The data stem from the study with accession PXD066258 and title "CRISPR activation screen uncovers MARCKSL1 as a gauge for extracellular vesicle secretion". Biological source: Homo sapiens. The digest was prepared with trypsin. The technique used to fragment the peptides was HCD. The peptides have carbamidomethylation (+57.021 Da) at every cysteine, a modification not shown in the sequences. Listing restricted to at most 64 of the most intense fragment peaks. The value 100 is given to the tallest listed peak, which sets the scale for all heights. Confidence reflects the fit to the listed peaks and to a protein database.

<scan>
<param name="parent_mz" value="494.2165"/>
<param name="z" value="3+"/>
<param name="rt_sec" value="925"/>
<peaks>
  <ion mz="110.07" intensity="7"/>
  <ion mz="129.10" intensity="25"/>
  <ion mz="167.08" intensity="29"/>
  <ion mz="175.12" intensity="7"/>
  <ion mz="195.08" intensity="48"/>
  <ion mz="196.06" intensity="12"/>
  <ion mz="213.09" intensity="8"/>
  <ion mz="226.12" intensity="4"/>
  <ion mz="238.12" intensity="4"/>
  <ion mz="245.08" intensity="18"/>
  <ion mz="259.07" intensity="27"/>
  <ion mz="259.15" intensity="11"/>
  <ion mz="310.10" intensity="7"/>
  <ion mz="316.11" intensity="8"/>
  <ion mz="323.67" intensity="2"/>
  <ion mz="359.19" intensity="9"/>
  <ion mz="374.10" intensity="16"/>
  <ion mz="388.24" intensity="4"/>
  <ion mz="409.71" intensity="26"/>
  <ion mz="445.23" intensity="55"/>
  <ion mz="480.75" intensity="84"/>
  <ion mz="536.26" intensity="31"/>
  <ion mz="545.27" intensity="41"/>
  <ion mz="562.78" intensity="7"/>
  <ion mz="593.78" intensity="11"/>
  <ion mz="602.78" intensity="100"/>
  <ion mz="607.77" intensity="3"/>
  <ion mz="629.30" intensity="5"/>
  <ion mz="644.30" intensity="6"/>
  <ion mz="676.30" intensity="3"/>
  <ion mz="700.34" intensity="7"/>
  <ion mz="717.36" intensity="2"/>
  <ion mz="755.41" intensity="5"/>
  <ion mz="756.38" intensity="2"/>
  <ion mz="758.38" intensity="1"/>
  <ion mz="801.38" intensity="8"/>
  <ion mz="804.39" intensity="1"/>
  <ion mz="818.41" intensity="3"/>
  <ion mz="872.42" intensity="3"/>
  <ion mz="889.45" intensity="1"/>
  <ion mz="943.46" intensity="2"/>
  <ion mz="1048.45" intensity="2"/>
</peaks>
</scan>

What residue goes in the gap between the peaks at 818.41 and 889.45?
The peaks are 71.04 apart, matching alanine (A) with residue mass 71.04.

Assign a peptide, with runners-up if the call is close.
EM[Oxidation]DEAATAEERGR (prob. 0.99)

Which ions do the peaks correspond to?
175.12	y1
213.09	b2-CH4SO
245.08	DE internal
259.07	b2-H2O
259.15	y4++
316.11	DEA internal
323.67	y5++
359.19	y6++
374.10	b3-H2O
388.24	y3
409.71	y7++
445.23	y8++
480.75	y9++
536.26	y10-H2O++
545.27	y10++
593.78	y11-H2O++
602.78	y11++
629.30	y5-NH3
644.30	y12-CH4SO++
676.30	y12++
700.34	y6-NH3
717.36	y6
801.38	y7-NH3
818.41	y7
872.42	y8-NH3
889.45	y8
943.46	y9-NH3

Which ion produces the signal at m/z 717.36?
The signal at m/z 717.36 is annotated y6: the last 6 residues (AEERGR), charge 1+.

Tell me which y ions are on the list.
y1, y3, y4, y5, y6, y7, y8, y9, y10, y11 and y12.

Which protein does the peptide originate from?
Eukaryotic translation initiation factor 4 gamma 1 (EIF4G1, Q04637), residues 867 to 879.

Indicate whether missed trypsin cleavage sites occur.
Yes: after R11 (1 in all).